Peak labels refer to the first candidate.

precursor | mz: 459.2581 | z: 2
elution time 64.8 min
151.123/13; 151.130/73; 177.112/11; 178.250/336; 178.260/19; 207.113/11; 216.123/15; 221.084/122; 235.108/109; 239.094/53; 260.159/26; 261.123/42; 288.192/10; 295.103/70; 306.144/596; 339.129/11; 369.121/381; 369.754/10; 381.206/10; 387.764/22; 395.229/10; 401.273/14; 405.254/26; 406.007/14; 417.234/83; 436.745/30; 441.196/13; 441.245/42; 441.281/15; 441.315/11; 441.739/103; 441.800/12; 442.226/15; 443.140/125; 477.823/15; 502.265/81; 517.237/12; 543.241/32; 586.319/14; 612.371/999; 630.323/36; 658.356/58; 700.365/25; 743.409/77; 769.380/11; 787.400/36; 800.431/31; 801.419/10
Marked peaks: 612.371 (y7), 306.144 (b3), 235.108 (b2), 743.409 (b8), 630.323 (b7), 800.431 (b9), 401.273 (y4), 517.237 (b6), 207.113 (a2), 288.192 (y3)
Match: YAAPGGLIGV
ID confidence: confident
Not ruled out: none in contention
Mods: none
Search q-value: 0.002
Residues the ladder does not order: Y1-A2, P4-G6

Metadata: The specimen is from Homo sapiens. Sample conditions: strain: JY cell line. The peptides went into the measurement without being digested by a protease. Fragment ions were generated by CID.